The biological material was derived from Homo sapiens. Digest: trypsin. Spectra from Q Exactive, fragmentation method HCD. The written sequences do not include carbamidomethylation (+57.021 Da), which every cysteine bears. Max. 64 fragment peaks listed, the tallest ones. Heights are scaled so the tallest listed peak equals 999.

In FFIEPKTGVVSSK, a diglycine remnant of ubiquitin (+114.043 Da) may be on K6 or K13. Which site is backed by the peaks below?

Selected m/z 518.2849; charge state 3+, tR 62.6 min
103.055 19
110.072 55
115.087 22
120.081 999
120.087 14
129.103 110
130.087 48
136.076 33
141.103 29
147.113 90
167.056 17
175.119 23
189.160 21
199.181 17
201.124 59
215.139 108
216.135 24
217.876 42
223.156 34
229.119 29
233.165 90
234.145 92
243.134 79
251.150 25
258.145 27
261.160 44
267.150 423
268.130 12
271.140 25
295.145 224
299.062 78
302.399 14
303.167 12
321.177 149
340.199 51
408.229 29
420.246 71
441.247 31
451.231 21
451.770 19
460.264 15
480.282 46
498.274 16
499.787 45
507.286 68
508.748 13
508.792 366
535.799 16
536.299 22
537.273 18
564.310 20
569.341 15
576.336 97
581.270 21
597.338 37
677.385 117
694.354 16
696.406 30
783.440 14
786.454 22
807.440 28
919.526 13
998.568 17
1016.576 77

The site is K6, and the peptide is written FFIEPK[+114.0429]TGVVSSK. A modification at K6 accounts for y3+ at 321.177, y6+ at 576.336 and y7+ at 677.385, whereas one at K13 does not.

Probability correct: 0.99
Peak labels:
Imm-F 120.081
y1-H2O+ 129.103
y1-NH3+ 130.087
y1+ 147.113
int(IE-CO) 215.139
y2-H2O+ 216.135
int(FI-CO) 233.165
y2+ 234.145
int(IE) 243.134
int(TGV) 258.145
int(FI) 261.160
a2+ 267.150
b2+ 295.145
y3-H2O+ 303.167
y3+ 321.177
int(PK[+114.0429]) 340.199
b3+ 408.229
y4+ 420.246
int(PK[+114.0429]T) 441.247
y8++ 460.264
y9-H2O++ 499.787
y9++ 508.792
b4+ 537.273
y10-H2O++ 564.310
y6+ 576.336
int(PK[+114.0429]TGV) 597.338
y7+ 677.385
int(PK[+114.0429]TGVV) 696.406
y8+ 919.526
y9-H2O+ 998.568
y9+ 1016.576